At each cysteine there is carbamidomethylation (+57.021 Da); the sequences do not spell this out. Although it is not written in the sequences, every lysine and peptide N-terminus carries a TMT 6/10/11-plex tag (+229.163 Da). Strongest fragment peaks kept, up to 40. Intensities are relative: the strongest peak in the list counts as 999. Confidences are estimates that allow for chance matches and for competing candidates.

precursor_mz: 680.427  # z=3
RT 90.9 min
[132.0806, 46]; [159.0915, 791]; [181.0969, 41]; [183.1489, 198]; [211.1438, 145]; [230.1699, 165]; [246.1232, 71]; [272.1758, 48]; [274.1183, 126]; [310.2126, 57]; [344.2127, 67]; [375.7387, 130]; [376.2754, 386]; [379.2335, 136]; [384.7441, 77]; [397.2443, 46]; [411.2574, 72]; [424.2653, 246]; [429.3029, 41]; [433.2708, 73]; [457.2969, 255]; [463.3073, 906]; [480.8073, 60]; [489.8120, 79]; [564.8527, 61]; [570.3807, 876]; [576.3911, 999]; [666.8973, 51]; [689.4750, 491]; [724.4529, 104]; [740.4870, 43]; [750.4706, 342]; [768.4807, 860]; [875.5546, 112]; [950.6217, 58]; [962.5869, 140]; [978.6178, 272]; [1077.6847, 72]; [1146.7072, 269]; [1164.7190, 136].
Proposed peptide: NLLPTPIVSWLISK [99%]
Modifications: only the fixed ones; Chemical formula: C92[13C]8H165N19[15N]2O23; Calculated mass: 2038.2596 Da; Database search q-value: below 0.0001; Organism: Mus musculus
Explained peaks:
  376.2754 y(1)
  463.3073 y(2)
  576.3911 y(3)
  689.4750 y(4)
  875.5546 y(5)
  962.5869 y(6)
  344.2127 b(1)
  457.2969 b(2)
  570.3807 b(3)
  768.4807 b(5)
  978.6178 b(7)
  1077.6847 b(8)
  1164.7190 b(9)
  750.4706 b(5)-H2O
  1146.7072 b(9)-H2O
  429.3029 a(2)
  740.4870 a(5)
  950.6217 a(7)
  183.1489 int. LP-CO
  211.1438 int. LP
  246.1232 int. SW-CO
  274.1183 int. SW
  310.2126 int. PIV
  397.2443 int. PIVS
  411.2574 int. TPIV
  159.0915 Imm-W
  230.1699 tag ion

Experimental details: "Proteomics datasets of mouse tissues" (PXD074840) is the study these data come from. Sampled organism(s): Mus musculus. Sample conditions: strain: C57BL/6N; sex: male and female mixed in TMT set. Protease: trypsin. The peptide ions were fragmented by HCD; the mass spectrometer was Orbitrap Exploris 240.